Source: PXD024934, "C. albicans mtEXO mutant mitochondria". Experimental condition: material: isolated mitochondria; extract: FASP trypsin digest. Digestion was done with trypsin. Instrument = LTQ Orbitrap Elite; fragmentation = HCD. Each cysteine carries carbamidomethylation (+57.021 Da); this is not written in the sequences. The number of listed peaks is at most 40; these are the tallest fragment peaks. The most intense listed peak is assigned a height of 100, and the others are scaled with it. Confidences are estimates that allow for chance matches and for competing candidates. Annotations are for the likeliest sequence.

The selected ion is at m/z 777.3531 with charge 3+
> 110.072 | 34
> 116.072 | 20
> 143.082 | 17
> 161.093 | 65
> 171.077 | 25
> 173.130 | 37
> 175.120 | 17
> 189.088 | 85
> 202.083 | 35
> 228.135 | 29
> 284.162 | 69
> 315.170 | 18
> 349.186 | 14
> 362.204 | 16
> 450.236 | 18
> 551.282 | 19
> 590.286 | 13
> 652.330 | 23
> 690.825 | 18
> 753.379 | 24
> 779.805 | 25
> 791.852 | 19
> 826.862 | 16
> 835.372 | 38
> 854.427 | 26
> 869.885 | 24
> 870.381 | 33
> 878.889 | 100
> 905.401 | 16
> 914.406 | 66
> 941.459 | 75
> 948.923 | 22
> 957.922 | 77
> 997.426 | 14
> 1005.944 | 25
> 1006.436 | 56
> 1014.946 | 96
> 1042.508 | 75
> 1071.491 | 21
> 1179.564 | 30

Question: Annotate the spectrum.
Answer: y1 = 175.120, y3 = 349.186, y4 = 450.236, y5 = 551.282, y6 = 652.330, y7 = 753.379, y8 = 854.427, y9 = 941.459, y10 = 1042.508, y11 = 1179.564, y11^2 = 590.286, y13^2 = 690.825, y15^2 = 791.852, y17^2 = 878.889, y18^2 = 914.406, y19^2 = 957.922, y20^2 = 1014.946, y21^2 = 1071.491, b2 = 189.088, y16-NH3^2 = 826.862, y17-H2O^2 = 869.885, y17-NH3^2 = 870.381, y18-H2O^2 = 905.401, y19-H2O^2 = 948.923, y20-H2O^2 = 1005.944, y20-NH3^2 = 1006.436, b2-H2O = 171.077, b3-H2O = 284.162, a2 = 161.093, NS internal = 202.083, IN internal = 228.135, SIN internal = 315.170, immonium H = 110.072

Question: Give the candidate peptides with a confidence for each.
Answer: TSINSASSSDSNHTSTTTTTSSR
How sure: secure

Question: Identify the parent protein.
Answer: Ribosomal protein S2 family protein (FOB64_001818, A0A8H6C2F4), residues 156 to 178.

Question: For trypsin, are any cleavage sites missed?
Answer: Zero.